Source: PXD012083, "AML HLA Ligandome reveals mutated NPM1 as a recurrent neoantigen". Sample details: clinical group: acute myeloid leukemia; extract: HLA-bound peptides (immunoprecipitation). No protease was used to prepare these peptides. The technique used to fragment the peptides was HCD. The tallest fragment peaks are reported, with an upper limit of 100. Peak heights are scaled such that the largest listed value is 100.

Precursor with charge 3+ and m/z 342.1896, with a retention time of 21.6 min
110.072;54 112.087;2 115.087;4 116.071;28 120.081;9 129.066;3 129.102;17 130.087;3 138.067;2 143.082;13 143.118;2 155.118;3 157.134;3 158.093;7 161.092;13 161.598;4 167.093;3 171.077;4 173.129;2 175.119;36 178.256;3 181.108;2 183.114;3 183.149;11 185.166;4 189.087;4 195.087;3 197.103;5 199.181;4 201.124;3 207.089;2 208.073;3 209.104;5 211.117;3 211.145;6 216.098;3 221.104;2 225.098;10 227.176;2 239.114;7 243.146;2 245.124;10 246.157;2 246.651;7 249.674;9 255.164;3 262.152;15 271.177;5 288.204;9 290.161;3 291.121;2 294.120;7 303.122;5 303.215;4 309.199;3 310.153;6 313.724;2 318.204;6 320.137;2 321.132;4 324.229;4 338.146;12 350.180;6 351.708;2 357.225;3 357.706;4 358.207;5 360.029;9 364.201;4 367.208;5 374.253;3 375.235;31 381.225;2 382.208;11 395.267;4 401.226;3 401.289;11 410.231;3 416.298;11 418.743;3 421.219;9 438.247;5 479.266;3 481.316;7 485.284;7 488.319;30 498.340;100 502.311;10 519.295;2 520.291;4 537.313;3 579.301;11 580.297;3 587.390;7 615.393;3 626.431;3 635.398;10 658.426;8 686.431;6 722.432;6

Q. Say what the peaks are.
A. 175.12 is y1, 288.20 is y2, 401.29 is y3, 498.34 is y4, 249.67 is y4^2, 635.40 is y5, 318.20 is y5^2, 722.43 is y6, 418.74 is y7^2, 189.09 is b2, 158.09 is y1-17, 271.18 is y2-17, 481.32 is y4-17, 410.23 is y7-17^2, 171.08 is b2-18, 161.09 is a2, 324.23 is internal-PIL, 110.07 is immonium H, 112.09 is immonium R-17

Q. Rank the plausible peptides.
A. STNSHPILR
Chance of being right: 0.99
Probably co-isolated: KVLALQARK (3+, m/z 342.90): 303.22 is y2, 374.25 is y3, 502.31 is y4, 615.39 is y5, 686.43 is y6